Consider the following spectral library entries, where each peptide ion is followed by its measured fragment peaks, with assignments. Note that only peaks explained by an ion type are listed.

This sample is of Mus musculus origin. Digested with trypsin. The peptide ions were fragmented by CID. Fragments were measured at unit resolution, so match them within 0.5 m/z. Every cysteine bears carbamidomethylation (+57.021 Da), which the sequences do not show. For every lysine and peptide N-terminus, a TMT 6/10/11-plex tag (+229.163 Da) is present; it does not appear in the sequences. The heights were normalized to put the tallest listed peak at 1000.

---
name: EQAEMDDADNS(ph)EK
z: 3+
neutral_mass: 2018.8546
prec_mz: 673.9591
mass_to_charge: [376.20,377.17,393.83,451.16,487.18,505.27,506.41,544.17,560.42,574.19,688.21,689.21,1048.32]
rel: [1000,326,649,228,512,576,177,315,739,475,572,244,247]
annotation: ["y1","y1 isotope","y4^2+","y5^2+","b2","y2","y2 isotope","y7^2+","b8^2+","y3-98","y4-98","y4-98 isotope","b7"]
Reliability: 99%